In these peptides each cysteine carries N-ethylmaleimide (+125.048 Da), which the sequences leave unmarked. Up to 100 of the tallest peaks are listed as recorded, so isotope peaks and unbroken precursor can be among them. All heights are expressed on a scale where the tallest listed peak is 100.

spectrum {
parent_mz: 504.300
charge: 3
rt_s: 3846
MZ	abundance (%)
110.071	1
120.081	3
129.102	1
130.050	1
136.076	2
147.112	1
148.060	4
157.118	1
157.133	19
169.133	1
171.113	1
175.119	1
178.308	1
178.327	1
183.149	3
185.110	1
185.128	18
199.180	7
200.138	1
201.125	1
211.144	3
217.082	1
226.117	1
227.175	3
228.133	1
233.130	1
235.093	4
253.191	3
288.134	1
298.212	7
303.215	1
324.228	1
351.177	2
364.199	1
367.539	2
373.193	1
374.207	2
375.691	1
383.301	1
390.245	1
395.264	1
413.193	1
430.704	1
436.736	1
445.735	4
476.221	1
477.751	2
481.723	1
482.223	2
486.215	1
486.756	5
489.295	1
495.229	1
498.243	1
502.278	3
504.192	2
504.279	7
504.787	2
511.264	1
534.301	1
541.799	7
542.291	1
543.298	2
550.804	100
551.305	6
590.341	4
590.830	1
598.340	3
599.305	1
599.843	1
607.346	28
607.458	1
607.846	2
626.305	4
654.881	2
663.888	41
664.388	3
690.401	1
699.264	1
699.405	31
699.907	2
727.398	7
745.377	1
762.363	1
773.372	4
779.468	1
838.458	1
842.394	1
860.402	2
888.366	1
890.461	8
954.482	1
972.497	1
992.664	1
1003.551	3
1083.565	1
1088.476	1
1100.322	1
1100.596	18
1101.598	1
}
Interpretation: LALLPLYHTWRK - 0.99
Modified residues: none; Elemental formula: C74H115N19O15; Matched intensity: 81%; Cleavages seen: 11 of 11; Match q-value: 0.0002; Precursor neutral mass: 1509.878 Da; Order not shown by the fragments: none
What each peak is: y1 at 147.112, y2 at 303.215, y3 at 489.295, y4 at 590.341, y5 at 727.398, y5++ at 364.199, y6 at 890.461, y6++ at 445.735, y7 at 1003.551, y7++ at 502.278, y8 at 1100.596, y8++ at 550.804, y9++ at 607.346, y10++ at 663.888, y11++ at 699.405, b2 at 185.128, b3 at 298.212, y1-H2O at 129.102, y8-NH3 at 1083.565, y8-H2O++ at 541.799, y8-NH3++ at 542.291, y9-H2O++ at 598.340, y10-H2O++ at 654.881, y11-H2O++ at 690.401, a2 at 157.133, int(LP-CO) at 183.149, int(LL-CO) at 199.180, int(LP) at 211.144, int(LL) at 227.175, int(TW) at 288.134, int(LLP) at 324.228, int(PLY) at 374.207, int(ALLP) at 395.264, int(PLYH) at 511.264, immonium H at 110.071, immonium Y at 136.076, y8++ M+1 at 551.305, y9++ M+1 at 607.846, y10++ M+1 at 664.388, y11++ M+1 at 699.907, y8 M+1 at 1101.598

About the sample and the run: The study covers Yarrowia lipolytica and Rhodotorula toruloides. Sample details: strain: IFO0880; material: cells; method: label-free data-dependent acquisition, Orbitrap Fusion Lumos. The proteins were cleaved with trypsin. Note that fragmentation was by HCD.